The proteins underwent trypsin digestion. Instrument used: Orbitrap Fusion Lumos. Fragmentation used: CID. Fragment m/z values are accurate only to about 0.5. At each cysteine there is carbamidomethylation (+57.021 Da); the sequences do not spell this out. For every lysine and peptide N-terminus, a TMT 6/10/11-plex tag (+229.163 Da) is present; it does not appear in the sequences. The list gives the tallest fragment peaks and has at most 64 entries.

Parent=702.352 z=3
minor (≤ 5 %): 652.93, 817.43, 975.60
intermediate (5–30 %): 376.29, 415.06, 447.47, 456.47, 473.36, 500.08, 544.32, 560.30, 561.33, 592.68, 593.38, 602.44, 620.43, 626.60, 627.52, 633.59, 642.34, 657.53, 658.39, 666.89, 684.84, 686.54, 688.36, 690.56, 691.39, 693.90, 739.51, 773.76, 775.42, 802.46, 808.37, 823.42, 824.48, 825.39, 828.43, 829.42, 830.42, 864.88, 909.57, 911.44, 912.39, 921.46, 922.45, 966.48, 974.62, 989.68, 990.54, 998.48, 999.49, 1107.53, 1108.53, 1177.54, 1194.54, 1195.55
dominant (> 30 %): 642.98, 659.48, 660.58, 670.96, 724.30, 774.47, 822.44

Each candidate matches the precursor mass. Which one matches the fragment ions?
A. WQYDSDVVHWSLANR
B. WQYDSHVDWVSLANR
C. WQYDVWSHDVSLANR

Candidate C. Matches (b and y ions) = 7 for A, 9 for B and 17 for C.

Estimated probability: 0.99
Matched peaks: 456.47 = y8 2+ | 473.36 = y4 | 500.08 = y9 2+ | 544.32 = b2 | 560.30 = y5 | 561.33 = y5 iso1 | 642.34 = y11 2+ or y6-NH3 | 657.53 = b8-H2O 2+ | 659.48 = y6 | 724.30 = b9 2+ | 773.76 = b10 2+ | 774.47 = y7 | 775.42 = y7 iso1 | 822.44 = b4 | 911.44 = y8 | 921.46 = b5 | 998.48 = y9 | 1107.53 = b6 | 1177.54 = b7-NH3 | 1194.54 = b7